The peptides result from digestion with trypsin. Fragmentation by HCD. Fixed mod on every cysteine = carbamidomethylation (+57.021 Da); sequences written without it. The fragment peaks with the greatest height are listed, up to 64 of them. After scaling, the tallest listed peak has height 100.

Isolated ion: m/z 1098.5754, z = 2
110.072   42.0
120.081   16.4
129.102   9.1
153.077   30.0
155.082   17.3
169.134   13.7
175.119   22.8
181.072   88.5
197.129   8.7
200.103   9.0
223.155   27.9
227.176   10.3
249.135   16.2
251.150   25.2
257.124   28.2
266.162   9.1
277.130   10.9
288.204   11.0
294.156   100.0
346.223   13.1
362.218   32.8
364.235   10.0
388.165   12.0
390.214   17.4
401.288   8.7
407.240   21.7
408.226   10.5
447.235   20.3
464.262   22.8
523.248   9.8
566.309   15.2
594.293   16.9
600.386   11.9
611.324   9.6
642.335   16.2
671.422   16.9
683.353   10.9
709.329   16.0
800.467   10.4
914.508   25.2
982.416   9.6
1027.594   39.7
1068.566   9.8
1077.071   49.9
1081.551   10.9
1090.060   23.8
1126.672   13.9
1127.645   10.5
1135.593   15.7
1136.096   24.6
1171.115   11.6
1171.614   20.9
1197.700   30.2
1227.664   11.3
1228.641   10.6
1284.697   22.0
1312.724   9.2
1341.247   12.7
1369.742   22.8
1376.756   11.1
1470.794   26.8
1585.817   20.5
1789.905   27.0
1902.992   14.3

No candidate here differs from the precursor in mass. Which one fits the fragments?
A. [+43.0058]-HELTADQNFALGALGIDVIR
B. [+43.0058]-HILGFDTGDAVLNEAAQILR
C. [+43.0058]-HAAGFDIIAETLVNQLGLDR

B fits best.

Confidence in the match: 99%
Annotated peaks:
mz,ion
175.119,y1 +R
288.204,y2 +L
401.288,y3 +I
600.386,y5 +AQ
671.422,y6 +A
800.467,y7 +E
914.508,y8 +N
1027.594,y9 +L
1197.700,y11 +AV
1312.724,y12 +D
1369.742,y13 +G
1470.794,y14 +T
1585.817,y15 +D
1789.905,y17 +GF
1902.992,y18 +L
181.072,b1 +[+43.0058]-H
294.156,b2 +I
407.240,b3 +L
464.262,b4 +G
153.077,a1
266.162,a2
1090.060,p-NH3 2+
200.103,internal-AQ
227.176,internal-IL
110.072,H immonium
120.081,F immonium